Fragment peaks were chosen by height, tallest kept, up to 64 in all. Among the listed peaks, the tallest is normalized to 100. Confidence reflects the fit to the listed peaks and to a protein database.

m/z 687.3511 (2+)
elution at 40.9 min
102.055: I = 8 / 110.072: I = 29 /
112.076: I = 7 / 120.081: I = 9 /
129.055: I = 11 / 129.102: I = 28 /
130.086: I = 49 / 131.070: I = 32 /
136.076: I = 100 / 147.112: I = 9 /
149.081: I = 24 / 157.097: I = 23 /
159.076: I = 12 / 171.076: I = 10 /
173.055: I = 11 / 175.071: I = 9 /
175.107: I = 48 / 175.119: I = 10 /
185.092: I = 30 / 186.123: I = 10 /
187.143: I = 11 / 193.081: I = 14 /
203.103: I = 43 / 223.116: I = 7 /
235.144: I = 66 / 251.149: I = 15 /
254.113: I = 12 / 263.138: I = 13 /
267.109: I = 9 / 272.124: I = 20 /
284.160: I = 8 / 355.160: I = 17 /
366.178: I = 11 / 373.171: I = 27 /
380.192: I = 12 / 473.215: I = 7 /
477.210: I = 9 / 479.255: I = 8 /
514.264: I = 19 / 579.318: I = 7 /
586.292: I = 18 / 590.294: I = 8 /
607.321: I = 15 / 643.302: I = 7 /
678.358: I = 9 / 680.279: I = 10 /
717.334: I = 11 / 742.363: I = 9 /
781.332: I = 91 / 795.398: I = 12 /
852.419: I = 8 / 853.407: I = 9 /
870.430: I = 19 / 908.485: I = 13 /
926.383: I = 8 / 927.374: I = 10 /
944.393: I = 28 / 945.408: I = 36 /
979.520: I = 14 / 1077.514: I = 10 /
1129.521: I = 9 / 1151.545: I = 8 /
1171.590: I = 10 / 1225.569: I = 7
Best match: TTSTIQVEHLASS, probability 99%
Modified residues: none
Elemental formula: C57H96N16O23
Monoisotopic mass: 1372.6834 Da
Precursor mass error: +3.1 ppm
Share of listed intensity explained: 29%
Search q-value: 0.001
From protein: Zinc finger protein 384 (ZNF384, Q8TF68)
Position in protein: 565-577
Neutral mass: 1372.688 Da
Specificity: one end was not made by the enzyme
Order taken from the database: S3-I5, H9-A11
Matched peaks: 102.055: immonium E, 110.072: immonium H, 175.071: y2-H2O, 175.107: a2, 185.092: b2-H2O, 193.081: y2, 203.103: b2, 272.124: b3-H2O, 366.178: internal VEH, 373.171: b4-H2O, 380.192: internal EHL, 514.264: y5, 586.292: y11++, 643.302: y6, 742.363: y7, 852.419: y8-H2O, 853.407: y8-NH3, 870.430: y8, 1171.590: y11

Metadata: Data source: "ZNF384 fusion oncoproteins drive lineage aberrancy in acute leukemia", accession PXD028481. The sample comes from Homo sapiens. The protein sample was treated with trypsin for digestion. Spectra were recorded on Q Exactive using HCD fragmentation.